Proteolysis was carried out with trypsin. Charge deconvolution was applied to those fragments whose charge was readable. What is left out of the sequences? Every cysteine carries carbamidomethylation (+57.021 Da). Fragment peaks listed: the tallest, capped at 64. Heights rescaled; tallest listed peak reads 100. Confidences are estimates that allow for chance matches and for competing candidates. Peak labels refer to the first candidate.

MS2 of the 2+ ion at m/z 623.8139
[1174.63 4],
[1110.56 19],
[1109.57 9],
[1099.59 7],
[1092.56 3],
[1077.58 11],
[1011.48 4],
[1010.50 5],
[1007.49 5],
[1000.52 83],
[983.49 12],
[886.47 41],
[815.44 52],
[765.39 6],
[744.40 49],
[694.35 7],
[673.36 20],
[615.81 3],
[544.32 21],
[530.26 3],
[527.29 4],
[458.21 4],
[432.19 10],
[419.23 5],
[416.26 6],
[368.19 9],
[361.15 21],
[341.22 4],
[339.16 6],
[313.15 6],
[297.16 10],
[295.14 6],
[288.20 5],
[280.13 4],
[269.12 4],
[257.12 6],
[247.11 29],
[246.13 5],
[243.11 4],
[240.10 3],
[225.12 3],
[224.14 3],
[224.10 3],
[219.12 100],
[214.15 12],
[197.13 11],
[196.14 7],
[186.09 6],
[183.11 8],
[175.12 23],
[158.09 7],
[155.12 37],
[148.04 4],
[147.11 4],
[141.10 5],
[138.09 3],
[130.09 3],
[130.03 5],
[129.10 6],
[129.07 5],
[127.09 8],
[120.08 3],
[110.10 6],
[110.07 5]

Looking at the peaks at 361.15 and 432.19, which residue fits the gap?
Delta = 71.04; match: alanine (A) (residue mass 71.04).

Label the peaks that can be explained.
175.12 -> y1 +R; 288.20 -> y2 +L; 416.26 -> y3 +Q; 544.32 -> y4 +Q; 673.36 -> y5 +E; 744.40 -> y6 +A; 815.44 -> y7 +A; 886.47 -> y8 +A; 1000.52 -> y9 +N; 1099.59 -> y10 +V; 247.11 -> b2 +M(+15.99)V; 361.15 -> b3 +N; 432.19 -> b4 +A; 158.09 -> y1-NH3; 527.29 -> y4-NH3; 983.49 -> y9-NH3; 183.11 -> b2-CH4SO; 297.16 -> b3-CH4SO; 368.19 -> b4-CH4SO; 219.12 -> a2; 186.09 -> NA internal; 257.12 -> QQ internal

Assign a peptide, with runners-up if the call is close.
M(+15.99)VNAAAEQQLR
Probability: 99%

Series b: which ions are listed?
b2, b3 and b4.